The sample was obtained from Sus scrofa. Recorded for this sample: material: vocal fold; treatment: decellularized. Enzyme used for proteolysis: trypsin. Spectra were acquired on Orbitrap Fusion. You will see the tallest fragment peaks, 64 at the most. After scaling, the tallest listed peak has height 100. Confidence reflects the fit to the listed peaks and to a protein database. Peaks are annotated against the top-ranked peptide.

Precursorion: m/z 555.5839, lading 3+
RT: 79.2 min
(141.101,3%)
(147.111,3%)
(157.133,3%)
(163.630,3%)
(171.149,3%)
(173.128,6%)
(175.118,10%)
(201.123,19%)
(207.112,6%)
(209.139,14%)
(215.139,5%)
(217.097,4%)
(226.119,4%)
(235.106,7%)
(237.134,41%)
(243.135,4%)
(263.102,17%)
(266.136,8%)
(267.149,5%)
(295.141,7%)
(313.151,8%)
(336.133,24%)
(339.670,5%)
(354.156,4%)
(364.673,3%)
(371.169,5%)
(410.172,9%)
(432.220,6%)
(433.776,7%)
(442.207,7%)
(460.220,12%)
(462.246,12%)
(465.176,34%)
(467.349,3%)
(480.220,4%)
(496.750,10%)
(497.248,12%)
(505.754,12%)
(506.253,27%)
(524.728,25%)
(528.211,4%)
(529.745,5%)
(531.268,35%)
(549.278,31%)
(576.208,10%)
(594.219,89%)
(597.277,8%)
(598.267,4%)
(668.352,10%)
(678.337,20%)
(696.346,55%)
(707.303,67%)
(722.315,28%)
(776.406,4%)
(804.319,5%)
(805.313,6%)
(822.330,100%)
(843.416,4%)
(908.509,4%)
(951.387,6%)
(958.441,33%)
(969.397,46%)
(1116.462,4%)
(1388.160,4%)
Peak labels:
y1 175.12
internal SF-CO 207.11
a2 209.14
internal IE-CO 215.14
internal SF-H2O 217.10
internal PGA 226.12
internal SF 235.11
b2 237.13
internal IE 243.14
internal FD 263.10
b6-H2O++ 266.14
internal PGAS 313.15
y2 336.13
b7-H2O++ 339.67
y5++ 354.16
internal FFD 410.17
internal PGASF 460.22
b5 462.25
y3 465.18
b6-H2O 531.27
b6 549.28
y4-H2O 576.21
y4 594.22
a7 668.35
b7-H2O 678.34
b7 696.35
y5 707.30
y6-H2O 804.32
y6 822.33
b8 843.42
y7-H2O 951.39
b9 958.44
y7 969.40
y8 1116.46
Proposed peptide: HVPGASFFDIEEC[Carboxymethyl]R - high, 99%
PTMs: carboxymethylation on C13
Formula: C73H105N19O24S
Calculated monoisotopic mass: 1663.7301 Da
Cleavages seen: 10 of 13
Order not fixed by the main ion series: H1-V2, P3-A5